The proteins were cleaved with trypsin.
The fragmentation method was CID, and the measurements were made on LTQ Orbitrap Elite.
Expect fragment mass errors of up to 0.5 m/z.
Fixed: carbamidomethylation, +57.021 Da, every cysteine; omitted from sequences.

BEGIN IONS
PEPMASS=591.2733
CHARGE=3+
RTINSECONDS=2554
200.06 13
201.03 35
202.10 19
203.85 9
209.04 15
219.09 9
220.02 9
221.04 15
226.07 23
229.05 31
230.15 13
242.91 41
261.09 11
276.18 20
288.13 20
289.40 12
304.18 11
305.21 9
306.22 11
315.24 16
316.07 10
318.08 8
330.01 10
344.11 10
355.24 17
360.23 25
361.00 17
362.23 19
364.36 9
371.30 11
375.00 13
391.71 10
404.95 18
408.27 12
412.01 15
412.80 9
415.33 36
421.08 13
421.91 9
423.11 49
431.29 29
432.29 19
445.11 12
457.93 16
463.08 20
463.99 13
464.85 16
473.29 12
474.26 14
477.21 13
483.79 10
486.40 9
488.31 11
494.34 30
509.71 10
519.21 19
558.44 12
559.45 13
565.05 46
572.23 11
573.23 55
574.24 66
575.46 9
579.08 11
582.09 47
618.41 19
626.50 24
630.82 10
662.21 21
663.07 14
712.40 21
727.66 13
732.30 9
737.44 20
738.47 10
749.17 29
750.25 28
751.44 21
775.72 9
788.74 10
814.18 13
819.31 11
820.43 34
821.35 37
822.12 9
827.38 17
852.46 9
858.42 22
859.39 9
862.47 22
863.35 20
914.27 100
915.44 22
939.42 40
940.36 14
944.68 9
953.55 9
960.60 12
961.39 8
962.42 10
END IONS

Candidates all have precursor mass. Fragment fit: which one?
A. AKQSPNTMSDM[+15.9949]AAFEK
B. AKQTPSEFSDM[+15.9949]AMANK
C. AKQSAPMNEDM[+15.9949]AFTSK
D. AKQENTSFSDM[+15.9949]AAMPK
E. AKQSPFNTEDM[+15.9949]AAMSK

Best fit: A
b and y ions that find a matching peak: 18 for A, 6 for B, 5 for C, 3 for D and 6 for E.

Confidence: 0.99
Fragment matches: b2 at 200.06, y2 at 276.18, b4 at 415.33, y3 at 423.11, y8++ at 457.93, b9++ at 473.29, y4 at 494.34, y5 or y10-H2O++ at 565.05, y10++ at 574.24, b6 at 626.50, y11++ or b12-H2O++ at 630.82, y6 at 712.40, y7 at 827.38, b8 at 858.42, b8 13C at 859.39, y8 at 914.27, y8 13C at 915.44